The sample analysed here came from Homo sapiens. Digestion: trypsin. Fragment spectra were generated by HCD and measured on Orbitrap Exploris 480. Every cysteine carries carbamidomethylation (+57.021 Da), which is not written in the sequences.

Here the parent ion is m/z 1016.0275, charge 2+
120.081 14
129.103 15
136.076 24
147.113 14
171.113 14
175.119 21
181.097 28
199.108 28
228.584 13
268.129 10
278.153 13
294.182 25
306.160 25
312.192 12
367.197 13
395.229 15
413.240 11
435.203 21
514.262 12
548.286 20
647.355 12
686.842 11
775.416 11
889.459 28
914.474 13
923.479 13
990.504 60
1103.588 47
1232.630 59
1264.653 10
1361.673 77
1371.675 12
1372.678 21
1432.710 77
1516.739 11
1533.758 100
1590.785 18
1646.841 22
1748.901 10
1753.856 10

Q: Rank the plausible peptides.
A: VSPTLTAEELTNQVLEMR
Reliability: 0.99

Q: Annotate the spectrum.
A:
175.119: y1
306.160: y2
435.203: y3
548.286: y4
647.355: y5
775.416: y6
889.459: y7
990.504: y8
1103.588: y9
1232.630: y10
1361.673: y11
1432.710: y12
1533.758: y13
1646.841: y14
1516.739: y13-NH3
367.197: b4-H2O
171.113: internal PT-CO
181.097: internal PT-H2O
199.108: internal PT
294.182: internal PTL-H2O
312.192: internal PTL
413.240: internal PTLT

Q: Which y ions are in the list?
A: y1, y2, y3, y4, y5, y6, y7, y8, y9, y10, y11, y12, y13 and y14.

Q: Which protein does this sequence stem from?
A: Arf-GAP with Rho-GAP domain, ANK repeat and PH domain-containing protein 3 (ARAP3, Q8WWN8), residues 1138 to 1155.

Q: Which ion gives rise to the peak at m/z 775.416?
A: m/z 775.416: y6, the last 6 residues (QVLEMR), charge 1+.